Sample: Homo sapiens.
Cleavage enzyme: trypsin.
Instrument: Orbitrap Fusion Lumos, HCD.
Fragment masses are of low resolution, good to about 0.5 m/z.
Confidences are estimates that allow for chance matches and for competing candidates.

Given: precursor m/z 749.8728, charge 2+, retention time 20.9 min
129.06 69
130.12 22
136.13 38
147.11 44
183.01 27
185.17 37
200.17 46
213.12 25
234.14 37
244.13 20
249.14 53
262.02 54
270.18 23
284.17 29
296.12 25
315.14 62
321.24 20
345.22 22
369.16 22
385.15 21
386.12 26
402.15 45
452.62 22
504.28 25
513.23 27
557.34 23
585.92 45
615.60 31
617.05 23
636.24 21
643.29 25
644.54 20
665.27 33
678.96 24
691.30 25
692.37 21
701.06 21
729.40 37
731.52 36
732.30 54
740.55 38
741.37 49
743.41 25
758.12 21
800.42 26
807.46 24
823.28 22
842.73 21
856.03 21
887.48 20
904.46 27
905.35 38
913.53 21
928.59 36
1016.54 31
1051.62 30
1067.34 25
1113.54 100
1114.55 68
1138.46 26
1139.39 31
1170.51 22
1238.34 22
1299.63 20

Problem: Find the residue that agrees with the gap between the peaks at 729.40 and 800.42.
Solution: The distance between the peaks is 71.02, which fits the residue mass of alanine (A), 71.04.

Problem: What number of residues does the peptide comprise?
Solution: The peptide has 15 residues.

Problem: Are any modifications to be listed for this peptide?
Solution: No reportable modification.

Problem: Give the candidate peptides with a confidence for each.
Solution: AQDAPSEAPTEVGVK
ID confidence: 99%

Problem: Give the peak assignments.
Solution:
- y1-18, 129.06
- y1, 147.11
- b2-17, 183.01
- b2, 200.17
- b3, 315.14
- b4-17, 369.16
- y4-17, 385.15
- b4, 386.12
- y4, 402.15
- y5-18, 513.23
- y11^2, 557.34
- y7, 729.40
- precursor-18^2, 740.55
- y8, 800.42
- y10, 1016.54
- y11, 1113.54
- y11 M+1, 1114.55
- y13, 1299.63